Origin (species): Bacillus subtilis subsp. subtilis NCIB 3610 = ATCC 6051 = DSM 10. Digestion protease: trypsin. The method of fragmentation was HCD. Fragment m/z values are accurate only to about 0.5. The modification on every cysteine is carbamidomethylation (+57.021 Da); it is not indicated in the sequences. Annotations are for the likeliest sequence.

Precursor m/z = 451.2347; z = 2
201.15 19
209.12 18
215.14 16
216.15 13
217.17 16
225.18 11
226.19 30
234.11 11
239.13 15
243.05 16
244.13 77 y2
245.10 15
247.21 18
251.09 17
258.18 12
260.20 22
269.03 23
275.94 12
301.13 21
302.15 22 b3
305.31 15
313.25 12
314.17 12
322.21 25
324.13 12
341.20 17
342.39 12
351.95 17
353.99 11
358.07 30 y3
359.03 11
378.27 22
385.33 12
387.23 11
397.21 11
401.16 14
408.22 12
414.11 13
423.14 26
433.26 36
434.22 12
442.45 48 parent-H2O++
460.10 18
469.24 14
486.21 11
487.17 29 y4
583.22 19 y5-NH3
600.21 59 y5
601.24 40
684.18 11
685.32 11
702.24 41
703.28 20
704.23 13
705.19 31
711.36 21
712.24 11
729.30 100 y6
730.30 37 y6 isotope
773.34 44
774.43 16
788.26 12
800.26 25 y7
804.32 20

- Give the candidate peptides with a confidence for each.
  1. TAELENPK, 99%

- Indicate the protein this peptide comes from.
  Polyketide synthase PksL (pksL, Q05470), residues 1451 to 1458.

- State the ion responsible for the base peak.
  mz=729.30; ion=y6; description=the last 6 residues (ELENPK), charge 1+

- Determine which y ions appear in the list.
  y2, y3, y4, y5, y6 and y7.